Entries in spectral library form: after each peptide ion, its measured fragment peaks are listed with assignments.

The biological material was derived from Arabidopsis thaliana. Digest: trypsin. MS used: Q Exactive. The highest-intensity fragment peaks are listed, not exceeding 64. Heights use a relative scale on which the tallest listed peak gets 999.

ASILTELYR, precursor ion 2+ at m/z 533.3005
84.045 38 imm(E-H2O)
84.081 89
86.097 999 imm(L/I)
89.060 60
103.039 25
110.071 43
120.081 186
129.102 72
130.065 20
130.086 20
131.081 48 a2
133.086 43
136.076 156 imm(Y)
147.112 32
159.076 44 b2
159.092 11
173.128 71 SI-CO internal
175.119 117 y1
187.144 13 LT-CO internal
197.128 23 LT-H2O internal
199.181 42
201.123 33 SI internal
215.139 19 LT internal
225.042 15
231.097 34 TE internal
239.094 30
244.164 40 a3
254.150 138 b3-H2O
272.159 23 b3
283.143 33
321.154 39 y2-NH3
326.171 11 LTE-H2O internal
338.180 22 y2
344.181 41 LTE internal
451.267 59 y3
580.309 63 y4
681.356 324 y5
776.424 22 y6-H2O
794.439 267 y6
907.513 31 y7
ID confidence: 0.99

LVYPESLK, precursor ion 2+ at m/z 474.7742
70.066 316 imm(P)
72.082 343 imm(V)
84.045 64 imm(E-H2O)
84.081 203 imm(K-NH3)
86.097 999 imm(L/I)
87.056 14
101.071 17
102.055 24 imm(E)
104.053 25
110.072 69
120.081 114
129.102 146 y1-H2O
130.065 27
130.086 61 y1-NH3
136.076 286 imm(Y)
144.081 331
147.113 140 y1
157.133 30
167.056 23
171.092 17
173.129 43 SL-CO internal
175.119 78
182.060 17
185.165 384 a2
201.123 14 SL internal
211.133 28
213.160 97 b2
225.043 33
227.103 42 PE internal
233.127 15
239.095 39
260.197 23 y2
296.122 28 PES-H2O internal
299.061 14
314.134 80 PES internal
347.229 95 y3
399.223 13
427.218 22 PESL internal
459.187 13
562.289 14
573.325 209 y5
736.388 100 y6
ID confidence: 0.99

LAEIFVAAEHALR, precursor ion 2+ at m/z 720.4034
101.071 38
102.055 178 imm(E)
110.072 183 imm(H)
120.081 449 imm(F)
129.102 221
130.086 67
136.076 430
147.113 89
157.134 484 a2
175.119 276 y1
183.149 190
185.128 924 b2
185.164 172
197.129 90
201.087 200 AE internal
201.124 17
211.144 155
215.139 199 EI-CO internal
219.149 66
233.165 97 IF-CO internal
243.133 129 EI internal
261.159 168 IF internal
286.178 45 a3
314.171 965 b3
390.199 35 EIF internal
409.179 19 AAEH internal
416.218 18
427.257 44 b4
461.241 68 AEIF internal
479.274 21 y4-NH3
496.300 331 y4
625.341 111 y5
696.378 341 y6
767.414 854 y7
866.482 673 y8
1013.552 999 y9
1126.635 165 y10
1127.652 116
1255.685 75 y11
1256.673 44
ID confidence: 0.99